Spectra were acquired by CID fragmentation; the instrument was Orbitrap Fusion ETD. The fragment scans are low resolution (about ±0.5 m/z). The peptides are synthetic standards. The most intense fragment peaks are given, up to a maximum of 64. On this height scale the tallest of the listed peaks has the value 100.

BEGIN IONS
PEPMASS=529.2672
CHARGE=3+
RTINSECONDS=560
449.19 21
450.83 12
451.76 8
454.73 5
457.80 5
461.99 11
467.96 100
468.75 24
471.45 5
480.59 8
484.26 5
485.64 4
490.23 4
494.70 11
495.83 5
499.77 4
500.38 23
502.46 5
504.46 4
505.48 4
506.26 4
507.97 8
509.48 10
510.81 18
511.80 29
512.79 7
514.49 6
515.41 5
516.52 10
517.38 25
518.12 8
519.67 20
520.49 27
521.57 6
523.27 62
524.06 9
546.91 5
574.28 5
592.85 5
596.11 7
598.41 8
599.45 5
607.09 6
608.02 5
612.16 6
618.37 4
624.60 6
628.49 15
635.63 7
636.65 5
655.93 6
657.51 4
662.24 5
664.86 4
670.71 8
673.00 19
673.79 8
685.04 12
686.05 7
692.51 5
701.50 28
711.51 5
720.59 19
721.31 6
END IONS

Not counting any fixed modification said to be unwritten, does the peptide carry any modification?
No, none.

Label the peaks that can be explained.
598.41 → y6
673.00 → y13++
701.50 → y14++
467.96 → y14+++
685.04 → b14++
720.59 → b15++
449.19 → y9++ or y13+++
523.27 → prec-H2O+++

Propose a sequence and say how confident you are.
* SPGPGHRSPDSGHVAK | 0.99